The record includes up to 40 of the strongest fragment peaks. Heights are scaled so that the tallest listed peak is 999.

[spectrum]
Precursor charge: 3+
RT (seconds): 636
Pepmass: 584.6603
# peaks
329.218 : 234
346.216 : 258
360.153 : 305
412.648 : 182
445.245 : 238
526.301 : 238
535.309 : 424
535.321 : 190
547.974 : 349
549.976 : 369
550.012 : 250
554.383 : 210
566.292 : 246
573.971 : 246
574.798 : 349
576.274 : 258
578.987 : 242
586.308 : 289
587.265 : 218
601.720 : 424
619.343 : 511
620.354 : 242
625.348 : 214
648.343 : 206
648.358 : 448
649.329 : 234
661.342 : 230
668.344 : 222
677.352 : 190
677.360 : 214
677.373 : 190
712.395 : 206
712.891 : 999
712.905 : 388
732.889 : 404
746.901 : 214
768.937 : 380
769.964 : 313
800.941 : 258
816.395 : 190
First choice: SQIKSYGQLKSSGQLK 0.90
Mods: none
Mass error: +0.8 ppm
Intensity explained: 19%
Cleavages seen: 5 of 15
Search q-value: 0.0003
Residues the ladder does not order: S1-Q2, S5-K10, S11-Q14, L15-K16
Marked peaks: 526.301 b5-H2O | 578.987 prec-NH3(3+) | 619.343 y6 | 648.358 y12(2+) | 712.395 y13(2+) | 746.901 b14(2+) | 768.937 y14(2+)

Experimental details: Organism(s): Mus musculus. The sample: material: muscle; extract: endogenous peptide extract. No protease was used to prepare these peptides. Acquisition instrument: timsTOF HT.